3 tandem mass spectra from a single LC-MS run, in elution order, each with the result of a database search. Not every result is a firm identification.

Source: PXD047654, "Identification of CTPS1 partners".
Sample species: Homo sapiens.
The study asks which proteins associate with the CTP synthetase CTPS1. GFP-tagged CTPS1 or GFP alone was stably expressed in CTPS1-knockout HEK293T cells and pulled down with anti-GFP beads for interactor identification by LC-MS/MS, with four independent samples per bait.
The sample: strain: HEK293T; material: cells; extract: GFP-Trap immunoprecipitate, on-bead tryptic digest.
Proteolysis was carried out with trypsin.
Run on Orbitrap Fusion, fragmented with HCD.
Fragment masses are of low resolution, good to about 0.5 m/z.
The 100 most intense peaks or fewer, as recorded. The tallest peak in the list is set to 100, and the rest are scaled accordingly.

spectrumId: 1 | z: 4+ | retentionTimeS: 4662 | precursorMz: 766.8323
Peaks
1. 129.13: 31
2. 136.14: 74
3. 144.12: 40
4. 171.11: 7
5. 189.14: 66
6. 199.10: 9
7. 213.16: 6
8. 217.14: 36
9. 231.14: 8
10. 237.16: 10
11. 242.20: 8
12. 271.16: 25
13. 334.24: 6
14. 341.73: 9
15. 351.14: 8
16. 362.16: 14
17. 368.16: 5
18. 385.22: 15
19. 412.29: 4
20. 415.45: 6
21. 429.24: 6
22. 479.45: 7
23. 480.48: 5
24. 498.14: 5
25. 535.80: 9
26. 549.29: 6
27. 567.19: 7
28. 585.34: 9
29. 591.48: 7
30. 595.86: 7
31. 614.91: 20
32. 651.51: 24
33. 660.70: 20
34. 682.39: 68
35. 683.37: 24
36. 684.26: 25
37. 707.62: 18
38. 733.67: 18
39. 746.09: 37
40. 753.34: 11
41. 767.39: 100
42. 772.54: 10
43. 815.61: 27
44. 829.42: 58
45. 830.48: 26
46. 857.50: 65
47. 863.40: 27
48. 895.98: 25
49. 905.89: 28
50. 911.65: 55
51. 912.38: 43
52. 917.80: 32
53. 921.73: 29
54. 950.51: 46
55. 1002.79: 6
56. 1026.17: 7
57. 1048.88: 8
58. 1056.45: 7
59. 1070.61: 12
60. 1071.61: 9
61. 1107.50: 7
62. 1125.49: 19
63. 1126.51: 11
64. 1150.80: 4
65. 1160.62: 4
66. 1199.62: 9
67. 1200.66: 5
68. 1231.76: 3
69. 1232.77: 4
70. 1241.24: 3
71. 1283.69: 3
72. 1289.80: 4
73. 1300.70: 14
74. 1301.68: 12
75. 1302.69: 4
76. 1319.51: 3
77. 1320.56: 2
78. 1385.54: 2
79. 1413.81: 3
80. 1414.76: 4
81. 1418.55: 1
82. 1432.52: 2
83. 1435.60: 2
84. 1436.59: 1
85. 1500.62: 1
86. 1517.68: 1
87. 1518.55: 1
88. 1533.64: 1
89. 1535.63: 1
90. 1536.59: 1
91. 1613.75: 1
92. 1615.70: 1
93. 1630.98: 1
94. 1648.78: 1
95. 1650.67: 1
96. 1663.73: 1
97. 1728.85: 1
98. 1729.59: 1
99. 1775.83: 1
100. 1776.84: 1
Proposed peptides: not identified

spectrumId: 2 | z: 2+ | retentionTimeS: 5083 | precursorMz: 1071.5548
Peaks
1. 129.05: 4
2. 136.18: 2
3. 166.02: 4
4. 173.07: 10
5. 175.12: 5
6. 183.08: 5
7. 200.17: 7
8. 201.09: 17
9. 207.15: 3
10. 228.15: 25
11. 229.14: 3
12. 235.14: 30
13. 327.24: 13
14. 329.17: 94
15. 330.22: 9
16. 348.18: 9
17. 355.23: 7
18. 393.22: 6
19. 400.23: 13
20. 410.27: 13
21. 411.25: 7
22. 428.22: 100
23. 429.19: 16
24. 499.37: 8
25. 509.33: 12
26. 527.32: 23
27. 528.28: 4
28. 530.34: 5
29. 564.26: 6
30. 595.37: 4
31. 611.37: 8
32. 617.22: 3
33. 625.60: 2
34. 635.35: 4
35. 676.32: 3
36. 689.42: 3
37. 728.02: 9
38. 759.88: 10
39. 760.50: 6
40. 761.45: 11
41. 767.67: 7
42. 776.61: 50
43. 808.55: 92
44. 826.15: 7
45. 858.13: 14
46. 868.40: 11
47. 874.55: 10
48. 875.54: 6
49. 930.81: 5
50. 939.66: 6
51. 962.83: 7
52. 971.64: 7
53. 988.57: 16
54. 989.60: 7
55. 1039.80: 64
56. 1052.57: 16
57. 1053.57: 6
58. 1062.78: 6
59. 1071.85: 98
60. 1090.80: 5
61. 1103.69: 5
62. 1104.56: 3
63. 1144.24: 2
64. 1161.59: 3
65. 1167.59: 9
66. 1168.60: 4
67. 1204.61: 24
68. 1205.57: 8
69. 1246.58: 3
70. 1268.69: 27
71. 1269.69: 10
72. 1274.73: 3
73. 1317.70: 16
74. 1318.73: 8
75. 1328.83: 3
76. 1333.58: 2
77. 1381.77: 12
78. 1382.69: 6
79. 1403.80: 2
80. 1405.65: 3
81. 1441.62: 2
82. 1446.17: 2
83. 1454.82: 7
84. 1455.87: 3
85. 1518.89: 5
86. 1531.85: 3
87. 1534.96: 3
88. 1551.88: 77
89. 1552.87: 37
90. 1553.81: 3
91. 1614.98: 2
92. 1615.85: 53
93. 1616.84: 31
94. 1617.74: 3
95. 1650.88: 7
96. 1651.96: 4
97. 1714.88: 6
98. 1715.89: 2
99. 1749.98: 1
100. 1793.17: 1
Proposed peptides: {"TVQVVPHITDAIQEW[Trp->Kynurenin]VM[Oxidation]R": "85%"}
Peak identities: a2 at 173.07; y1 at 175.12; b2-H2O at 183.08; b2 at 201.09; b3 at 329.17; a4 at 400.23; b4-H2O at 410.27; b4 at 428.22; b4 isotope at 429.19; a5 at 499.37; b5-H2O at 509.33; b5 at 527.32; b5 isotope at 528.28; y4 at 611.37; y12^2 at 759.88; b7 at 761.45; y13^2 at 808.55; y14^2 at 858.13; y6 at 868.40; b8 at 874.55; b8 isotope at 875.54; y16^2 at 971.64; y8 at 1052.57; y8 isotope at 1053.57; b11 at 1161.59; y9 at 1167.59; y9 isotope at 1168.60; y10 at 1268.69; y10 isotope at 1269.69; b12 at 1274.73; y11 at 1381.77; y11 isotope at 1382.69; y12 at 1518.89; b14 at 1531.85; y13 at 1615.85; y13 isotope at 1616.84; y14 at 1714.88; y14 isotope at 1715.89

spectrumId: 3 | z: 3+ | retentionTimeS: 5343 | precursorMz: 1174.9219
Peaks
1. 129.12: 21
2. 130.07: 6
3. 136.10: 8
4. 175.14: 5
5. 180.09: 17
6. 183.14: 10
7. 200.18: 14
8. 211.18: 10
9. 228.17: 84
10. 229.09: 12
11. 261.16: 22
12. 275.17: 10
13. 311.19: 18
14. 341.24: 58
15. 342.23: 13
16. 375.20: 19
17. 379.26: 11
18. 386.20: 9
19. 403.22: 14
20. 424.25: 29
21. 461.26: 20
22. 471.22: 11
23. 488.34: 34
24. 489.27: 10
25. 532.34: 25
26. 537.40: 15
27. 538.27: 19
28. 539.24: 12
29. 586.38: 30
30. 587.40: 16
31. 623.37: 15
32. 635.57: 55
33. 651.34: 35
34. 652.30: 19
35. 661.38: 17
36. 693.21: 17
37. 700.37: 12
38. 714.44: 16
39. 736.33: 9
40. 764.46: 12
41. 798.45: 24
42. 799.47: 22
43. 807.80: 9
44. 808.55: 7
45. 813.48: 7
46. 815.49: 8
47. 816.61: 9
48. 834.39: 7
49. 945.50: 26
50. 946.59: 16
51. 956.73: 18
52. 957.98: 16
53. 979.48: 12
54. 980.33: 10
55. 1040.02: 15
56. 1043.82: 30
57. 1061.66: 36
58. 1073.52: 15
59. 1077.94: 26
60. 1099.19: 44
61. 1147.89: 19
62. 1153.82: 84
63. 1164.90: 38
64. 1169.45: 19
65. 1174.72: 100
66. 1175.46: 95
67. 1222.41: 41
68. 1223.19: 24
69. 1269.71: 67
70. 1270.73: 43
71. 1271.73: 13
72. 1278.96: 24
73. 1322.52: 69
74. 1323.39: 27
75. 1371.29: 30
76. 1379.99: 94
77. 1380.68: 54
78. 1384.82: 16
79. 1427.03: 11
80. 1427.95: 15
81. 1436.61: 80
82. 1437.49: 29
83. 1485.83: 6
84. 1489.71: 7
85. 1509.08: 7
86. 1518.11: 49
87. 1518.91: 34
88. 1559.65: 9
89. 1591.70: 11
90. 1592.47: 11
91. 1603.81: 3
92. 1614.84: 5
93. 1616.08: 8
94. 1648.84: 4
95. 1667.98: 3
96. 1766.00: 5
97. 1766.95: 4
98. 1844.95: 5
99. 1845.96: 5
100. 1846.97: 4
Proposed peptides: {"LNLM[Oxidation]YIDSIDLEKITETEDPVKFHEAWQK at M+1": "99%"}
Peak identities: y1-H2O at 129.12; Imm-Y at 136.10; a2 at 200.18; b2-NH3 at 211.18; b2 at 228.17; y2 at 275.17; b3 at 341.24; y3 at 461.26; b4-NH3 at 471.22; b4 at 488.34; b4 isotope at 489.27; y4 at 532.34; y8^2 at 537.40; a5 at 623.37; y10^2 at 635.57; b5 at 651.34; b5 isotope at 652.30; y5 at 661.38; b6 at 764.46; y6 at 798.45; y20^3 at 815.49; y7 at 945.50; y7 isotope at 946.59; y24^3 at 957.98; y16^2 at 979.48; y17^2 at 1043.82; y26^3 or b9-H2O at 1061.66; y8 at 1073.52; y27^3 or y18-H2O^2 at 1099.19; y19^2 at 1164.90; y20^2 at 1222.41; y10 at 1269.71; y10 isotope at 1270.73; y21^2 at 1278.96; y22^2 at 1322.52; y23^2 at 1379.99; y11 at 1384.82; y24^2 or b12 at 1436.61; y25^2 at 1518.11; y26^2 at 1591.70; y13 at 1614.84; y15 at 1844.95; y15 isotope at 1845.96